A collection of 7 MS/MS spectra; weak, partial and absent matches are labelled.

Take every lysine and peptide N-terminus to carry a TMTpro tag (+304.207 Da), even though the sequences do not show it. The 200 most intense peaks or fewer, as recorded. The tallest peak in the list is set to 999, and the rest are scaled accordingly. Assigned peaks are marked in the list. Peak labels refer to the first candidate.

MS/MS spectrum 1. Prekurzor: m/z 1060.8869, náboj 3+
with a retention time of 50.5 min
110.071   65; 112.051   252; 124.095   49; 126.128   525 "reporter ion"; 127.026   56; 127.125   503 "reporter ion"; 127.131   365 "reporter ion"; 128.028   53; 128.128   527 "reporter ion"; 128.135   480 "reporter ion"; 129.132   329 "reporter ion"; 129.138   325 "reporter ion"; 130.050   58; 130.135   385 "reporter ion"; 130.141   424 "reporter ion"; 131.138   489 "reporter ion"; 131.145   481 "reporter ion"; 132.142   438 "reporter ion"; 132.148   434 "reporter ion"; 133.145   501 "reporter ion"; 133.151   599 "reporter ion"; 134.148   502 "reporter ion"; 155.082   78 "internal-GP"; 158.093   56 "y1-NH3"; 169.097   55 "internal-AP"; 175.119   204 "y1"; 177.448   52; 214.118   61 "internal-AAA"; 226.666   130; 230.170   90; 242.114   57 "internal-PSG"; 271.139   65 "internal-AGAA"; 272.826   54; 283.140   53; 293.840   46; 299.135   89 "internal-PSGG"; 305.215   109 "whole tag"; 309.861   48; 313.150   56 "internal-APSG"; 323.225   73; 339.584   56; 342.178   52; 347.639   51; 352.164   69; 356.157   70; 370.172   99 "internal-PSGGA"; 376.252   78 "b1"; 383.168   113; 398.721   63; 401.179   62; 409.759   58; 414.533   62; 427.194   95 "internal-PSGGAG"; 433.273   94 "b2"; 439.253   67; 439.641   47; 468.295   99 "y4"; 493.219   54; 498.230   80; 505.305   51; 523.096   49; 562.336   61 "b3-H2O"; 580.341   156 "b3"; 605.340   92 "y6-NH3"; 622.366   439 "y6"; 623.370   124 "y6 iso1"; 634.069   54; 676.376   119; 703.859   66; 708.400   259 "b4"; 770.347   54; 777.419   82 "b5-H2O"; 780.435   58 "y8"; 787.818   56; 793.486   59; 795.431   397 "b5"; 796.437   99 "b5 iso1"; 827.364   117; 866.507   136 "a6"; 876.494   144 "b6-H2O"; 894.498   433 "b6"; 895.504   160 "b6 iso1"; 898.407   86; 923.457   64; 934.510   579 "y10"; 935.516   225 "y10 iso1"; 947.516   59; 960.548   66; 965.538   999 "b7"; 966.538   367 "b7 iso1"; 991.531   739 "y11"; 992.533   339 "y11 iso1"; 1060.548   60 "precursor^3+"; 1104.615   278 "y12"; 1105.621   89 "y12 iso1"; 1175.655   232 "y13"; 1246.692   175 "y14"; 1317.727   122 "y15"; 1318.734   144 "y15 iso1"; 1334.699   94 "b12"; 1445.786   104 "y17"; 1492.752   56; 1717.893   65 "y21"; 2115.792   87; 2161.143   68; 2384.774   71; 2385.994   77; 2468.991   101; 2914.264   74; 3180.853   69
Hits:
  AGFQSVAPSGGAGASGGAGAAAALGPGGTPGPPVR isolated at M+1 (99%)

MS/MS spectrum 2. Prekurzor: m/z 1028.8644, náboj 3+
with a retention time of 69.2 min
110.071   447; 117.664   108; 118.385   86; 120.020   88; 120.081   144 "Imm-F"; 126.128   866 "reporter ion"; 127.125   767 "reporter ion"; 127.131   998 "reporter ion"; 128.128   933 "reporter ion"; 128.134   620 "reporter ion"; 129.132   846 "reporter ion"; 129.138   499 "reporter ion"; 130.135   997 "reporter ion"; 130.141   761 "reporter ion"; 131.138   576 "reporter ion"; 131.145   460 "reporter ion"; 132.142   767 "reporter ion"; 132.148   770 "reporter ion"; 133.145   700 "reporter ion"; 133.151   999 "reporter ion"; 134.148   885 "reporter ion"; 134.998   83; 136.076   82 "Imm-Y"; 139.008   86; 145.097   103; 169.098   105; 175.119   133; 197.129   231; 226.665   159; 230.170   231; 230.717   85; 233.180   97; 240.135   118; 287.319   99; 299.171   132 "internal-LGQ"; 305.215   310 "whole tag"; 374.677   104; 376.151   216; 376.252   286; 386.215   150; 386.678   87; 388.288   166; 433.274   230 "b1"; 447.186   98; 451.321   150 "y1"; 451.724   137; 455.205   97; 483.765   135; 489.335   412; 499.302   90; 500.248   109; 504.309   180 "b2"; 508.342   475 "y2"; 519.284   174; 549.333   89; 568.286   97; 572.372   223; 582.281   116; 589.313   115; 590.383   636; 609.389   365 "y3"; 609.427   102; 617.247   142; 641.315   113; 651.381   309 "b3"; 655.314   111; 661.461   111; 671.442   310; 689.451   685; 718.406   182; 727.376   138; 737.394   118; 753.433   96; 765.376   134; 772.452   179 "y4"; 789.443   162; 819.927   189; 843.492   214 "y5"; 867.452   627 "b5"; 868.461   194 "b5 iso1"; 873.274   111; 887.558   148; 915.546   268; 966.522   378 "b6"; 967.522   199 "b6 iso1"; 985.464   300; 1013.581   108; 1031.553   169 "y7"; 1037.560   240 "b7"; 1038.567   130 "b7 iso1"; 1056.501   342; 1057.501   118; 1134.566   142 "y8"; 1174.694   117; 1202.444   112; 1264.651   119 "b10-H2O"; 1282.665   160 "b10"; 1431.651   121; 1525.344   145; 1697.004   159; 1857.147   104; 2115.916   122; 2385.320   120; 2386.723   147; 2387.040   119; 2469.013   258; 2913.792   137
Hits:
  QAFTDVATGSLGQGLGAACGMAYTGK isolated at M+1 (90%)
  QAFTDVATGSLGQ(+0.98)GLGAACGMAYTGK (5%)
A deamidated peptide is hard to tell from a heavier isotope of the unmodified one.

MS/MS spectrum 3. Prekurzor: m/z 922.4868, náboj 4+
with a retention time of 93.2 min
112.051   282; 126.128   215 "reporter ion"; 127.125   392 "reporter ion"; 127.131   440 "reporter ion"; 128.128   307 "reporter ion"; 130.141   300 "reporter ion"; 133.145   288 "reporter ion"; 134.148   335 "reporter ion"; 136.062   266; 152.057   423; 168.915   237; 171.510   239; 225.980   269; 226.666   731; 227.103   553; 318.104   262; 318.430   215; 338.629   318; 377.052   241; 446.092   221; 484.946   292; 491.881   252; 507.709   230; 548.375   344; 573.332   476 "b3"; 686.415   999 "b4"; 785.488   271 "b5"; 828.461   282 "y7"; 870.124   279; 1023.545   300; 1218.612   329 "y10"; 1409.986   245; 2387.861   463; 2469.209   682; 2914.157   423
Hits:
  GPNLVESAVPEMIPPTLFGLTEFNPEIQVSR isolated at M+1 (55%)

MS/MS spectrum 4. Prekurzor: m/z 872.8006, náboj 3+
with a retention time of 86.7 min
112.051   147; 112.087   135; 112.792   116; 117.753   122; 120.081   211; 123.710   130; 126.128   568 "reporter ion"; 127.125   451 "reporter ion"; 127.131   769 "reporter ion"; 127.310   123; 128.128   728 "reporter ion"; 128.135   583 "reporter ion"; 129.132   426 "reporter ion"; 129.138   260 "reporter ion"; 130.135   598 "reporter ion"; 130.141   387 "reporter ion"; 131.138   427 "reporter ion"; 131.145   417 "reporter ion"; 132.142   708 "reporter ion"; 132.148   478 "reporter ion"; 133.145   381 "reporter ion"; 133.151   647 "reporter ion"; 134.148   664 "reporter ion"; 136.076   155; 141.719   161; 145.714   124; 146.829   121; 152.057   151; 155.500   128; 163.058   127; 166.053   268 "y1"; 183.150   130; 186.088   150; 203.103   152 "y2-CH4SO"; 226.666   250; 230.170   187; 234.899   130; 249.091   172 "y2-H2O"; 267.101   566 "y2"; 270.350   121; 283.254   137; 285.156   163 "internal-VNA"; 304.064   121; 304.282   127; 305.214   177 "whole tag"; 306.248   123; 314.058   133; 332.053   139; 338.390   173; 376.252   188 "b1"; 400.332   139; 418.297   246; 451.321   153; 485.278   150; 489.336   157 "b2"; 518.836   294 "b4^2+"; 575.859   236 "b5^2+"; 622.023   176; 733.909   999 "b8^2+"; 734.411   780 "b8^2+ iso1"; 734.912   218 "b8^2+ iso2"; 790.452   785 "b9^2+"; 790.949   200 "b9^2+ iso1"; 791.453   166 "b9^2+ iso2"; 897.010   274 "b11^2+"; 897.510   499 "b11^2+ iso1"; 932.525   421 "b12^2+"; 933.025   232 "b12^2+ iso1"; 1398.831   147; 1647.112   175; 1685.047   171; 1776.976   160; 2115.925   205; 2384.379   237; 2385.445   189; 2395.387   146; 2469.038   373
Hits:
  ALKN(+0.98)NSNDIVNAIMELTM(+15.99) (90%)
  ALKNN(+0.98)SNDIVNAIMELTM(+15.99) (10%)
Same sequence; the site is what is uncertain.

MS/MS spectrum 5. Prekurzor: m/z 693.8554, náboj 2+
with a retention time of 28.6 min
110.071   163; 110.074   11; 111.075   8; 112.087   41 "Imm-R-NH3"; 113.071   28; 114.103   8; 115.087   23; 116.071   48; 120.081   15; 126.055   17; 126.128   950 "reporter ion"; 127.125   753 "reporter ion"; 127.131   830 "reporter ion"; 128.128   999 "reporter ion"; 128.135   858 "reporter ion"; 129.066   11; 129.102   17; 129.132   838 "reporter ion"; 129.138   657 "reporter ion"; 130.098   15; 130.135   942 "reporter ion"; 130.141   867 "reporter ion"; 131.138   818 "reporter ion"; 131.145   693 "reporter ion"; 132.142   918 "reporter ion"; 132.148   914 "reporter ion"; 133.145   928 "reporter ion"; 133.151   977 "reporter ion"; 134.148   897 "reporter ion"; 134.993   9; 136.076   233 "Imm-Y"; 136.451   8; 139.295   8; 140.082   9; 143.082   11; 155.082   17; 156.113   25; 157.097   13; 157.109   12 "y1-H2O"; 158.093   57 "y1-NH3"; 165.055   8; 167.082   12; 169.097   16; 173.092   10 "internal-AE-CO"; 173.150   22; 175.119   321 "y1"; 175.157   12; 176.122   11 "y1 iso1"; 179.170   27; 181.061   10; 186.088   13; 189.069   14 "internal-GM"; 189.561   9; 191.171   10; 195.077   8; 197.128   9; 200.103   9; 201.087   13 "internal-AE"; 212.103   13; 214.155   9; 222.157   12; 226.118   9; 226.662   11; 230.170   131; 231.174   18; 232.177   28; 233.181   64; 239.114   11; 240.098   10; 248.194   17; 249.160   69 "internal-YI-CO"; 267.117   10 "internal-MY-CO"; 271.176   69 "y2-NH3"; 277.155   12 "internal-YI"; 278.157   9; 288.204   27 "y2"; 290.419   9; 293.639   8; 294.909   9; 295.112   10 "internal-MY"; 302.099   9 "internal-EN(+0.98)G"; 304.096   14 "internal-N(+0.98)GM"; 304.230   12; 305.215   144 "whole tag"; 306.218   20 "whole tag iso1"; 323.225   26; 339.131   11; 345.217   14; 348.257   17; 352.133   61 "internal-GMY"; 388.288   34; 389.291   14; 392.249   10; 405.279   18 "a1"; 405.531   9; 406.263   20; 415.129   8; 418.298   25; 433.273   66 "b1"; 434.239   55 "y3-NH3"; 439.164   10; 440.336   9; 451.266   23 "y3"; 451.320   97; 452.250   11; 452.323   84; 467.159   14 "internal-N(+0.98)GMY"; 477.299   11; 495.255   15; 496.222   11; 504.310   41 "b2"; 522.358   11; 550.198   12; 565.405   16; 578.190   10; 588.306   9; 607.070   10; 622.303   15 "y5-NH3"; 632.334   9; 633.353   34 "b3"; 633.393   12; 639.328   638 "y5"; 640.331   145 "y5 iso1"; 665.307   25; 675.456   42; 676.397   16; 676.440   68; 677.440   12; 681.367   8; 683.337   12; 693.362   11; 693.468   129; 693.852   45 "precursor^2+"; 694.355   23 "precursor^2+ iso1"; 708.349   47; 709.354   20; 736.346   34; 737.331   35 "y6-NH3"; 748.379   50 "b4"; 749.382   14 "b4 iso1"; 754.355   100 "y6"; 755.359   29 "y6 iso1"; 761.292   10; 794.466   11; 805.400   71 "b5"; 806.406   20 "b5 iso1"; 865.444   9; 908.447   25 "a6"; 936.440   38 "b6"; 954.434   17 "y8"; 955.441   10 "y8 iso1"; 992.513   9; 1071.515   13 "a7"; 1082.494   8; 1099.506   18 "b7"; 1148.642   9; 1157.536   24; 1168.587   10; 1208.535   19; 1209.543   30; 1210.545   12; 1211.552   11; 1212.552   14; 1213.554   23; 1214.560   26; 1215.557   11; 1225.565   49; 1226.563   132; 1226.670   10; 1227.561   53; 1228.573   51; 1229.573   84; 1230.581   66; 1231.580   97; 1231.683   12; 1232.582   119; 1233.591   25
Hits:
  QAEN(+0.98)GMYIR (99%)

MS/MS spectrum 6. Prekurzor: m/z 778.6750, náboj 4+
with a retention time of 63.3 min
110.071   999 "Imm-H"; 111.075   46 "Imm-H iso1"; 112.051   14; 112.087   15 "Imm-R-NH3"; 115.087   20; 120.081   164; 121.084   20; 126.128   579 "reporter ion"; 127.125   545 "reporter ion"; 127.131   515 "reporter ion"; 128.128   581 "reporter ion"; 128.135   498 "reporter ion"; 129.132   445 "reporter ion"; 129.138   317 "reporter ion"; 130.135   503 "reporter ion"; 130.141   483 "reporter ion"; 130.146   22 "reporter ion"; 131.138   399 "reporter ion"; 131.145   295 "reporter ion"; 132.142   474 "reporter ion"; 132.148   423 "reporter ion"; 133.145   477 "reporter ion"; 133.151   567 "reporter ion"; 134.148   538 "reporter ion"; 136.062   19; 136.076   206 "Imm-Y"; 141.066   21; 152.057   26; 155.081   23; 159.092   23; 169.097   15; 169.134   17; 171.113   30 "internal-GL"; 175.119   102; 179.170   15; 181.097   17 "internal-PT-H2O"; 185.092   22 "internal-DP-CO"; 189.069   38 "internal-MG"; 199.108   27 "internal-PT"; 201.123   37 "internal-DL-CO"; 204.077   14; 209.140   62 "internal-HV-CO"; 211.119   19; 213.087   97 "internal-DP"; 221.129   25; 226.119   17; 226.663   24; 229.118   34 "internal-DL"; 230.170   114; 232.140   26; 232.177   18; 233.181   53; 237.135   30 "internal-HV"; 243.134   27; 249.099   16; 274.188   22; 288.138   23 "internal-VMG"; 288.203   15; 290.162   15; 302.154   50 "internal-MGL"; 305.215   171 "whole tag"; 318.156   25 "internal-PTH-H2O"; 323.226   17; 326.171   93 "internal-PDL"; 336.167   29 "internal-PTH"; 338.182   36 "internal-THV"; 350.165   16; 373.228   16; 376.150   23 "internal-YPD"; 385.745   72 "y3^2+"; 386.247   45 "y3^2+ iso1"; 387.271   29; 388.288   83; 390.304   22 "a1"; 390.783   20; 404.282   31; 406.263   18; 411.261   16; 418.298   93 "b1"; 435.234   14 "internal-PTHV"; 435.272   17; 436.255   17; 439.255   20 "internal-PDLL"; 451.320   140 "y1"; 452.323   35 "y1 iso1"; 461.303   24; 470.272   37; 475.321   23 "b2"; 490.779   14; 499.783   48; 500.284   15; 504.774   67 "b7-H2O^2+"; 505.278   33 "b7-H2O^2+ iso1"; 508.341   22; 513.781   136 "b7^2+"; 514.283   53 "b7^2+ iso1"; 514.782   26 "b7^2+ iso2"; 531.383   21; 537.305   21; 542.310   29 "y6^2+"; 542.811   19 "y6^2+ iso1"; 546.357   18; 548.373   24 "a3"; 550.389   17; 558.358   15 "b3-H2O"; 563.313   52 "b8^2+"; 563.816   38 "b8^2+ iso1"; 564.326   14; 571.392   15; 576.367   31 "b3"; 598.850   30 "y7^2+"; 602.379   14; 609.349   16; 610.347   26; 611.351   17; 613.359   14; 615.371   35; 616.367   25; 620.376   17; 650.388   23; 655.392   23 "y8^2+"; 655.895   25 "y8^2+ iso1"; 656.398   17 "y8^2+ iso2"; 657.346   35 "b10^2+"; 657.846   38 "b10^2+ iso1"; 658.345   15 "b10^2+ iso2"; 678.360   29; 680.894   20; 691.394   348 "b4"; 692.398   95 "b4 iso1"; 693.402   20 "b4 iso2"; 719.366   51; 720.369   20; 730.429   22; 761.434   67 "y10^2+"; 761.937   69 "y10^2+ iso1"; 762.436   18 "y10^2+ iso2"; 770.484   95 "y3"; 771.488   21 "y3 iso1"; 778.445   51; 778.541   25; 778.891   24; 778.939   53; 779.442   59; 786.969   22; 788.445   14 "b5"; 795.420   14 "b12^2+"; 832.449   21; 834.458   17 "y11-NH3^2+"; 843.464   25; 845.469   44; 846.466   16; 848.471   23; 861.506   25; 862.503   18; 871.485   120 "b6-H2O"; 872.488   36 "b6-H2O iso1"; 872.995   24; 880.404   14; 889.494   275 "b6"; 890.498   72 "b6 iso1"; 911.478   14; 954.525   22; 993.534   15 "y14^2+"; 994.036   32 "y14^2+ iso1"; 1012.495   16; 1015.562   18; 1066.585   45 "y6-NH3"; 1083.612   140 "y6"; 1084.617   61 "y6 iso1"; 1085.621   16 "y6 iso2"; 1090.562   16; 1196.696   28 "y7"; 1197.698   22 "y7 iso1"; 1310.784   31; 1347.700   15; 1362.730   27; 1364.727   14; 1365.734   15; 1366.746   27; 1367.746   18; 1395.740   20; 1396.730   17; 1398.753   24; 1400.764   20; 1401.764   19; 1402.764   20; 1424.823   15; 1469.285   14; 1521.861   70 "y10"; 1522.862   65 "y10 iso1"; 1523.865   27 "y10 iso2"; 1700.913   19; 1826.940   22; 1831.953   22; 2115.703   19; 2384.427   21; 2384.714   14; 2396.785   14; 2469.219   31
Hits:
  LGTDPTHVMGLYPDLLPTDYRK isolated at M+1 (99%)

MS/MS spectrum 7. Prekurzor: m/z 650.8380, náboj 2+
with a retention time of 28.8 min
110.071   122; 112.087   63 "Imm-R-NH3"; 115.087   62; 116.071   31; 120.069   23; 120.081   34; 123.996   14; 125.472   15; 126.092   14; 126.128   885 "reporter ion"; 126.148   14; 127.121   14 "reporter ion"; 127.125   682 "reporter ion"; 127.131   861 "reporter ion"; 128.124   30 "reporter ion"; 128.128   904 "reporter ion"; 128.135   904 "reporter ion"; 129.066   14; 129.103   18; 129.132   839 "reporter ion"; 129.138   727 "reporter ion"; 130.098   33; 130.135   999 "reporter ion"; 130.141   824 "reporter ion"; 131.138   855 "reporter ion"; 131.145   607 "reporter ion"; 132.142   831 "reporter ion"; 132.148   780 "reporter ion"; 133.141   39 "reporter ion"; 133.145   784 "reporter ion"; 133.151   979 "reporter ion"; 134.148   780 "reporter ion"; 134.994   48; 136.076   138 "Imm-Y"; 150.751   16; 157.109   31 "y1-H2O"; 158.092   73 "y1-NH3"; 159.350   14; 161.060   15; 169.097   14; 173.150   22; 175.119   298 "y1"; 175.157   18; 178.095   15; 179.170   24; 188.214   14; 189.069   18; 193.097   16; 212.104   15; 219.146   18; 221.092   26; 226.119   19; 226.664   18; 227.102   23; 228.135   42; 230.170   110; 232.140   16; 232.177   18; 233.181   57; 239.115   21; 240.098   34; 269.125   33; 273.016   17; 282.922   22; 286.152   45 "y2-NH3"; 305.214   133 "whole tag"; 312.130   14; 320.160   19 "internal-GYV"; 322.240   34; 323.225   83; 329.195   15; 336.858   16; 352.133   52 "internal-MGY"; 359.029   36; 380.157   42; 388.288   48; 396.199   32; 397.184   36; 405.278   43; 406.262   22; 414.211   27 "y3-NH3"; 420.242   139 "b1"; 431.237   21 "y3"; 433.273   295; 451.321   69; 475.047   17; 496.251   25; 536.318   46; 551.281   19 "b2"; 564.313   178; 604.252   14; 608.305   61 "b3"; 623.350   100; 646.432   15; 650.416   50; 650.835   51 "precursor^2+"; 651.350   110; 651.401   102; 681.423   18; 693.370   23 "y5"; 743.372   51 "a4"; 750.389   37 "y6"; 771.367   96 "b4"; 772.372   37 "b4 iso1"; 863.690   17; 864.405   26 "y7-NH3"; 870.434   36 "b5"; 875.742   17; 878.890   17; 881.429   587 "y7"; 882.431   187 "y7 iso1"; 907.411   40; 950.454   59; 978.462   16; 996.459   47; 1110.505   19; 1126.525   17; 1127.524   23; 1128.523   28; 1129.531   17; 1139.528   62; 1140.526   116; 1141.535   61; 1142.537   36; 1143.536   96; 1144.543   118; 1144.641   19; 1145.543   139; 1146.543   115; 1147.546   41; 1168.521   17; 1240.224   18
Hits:
  N(+0.98)MGYVQQR (99%)

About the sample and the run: In terms of species, the sample is from Homo sapiens. Sample details: strain: LNCaP; material: nuclear lysate. Proteolytic enzyme: trypsin. Instrument: Orbitrap Exploris 480 (fragmentation by HCD).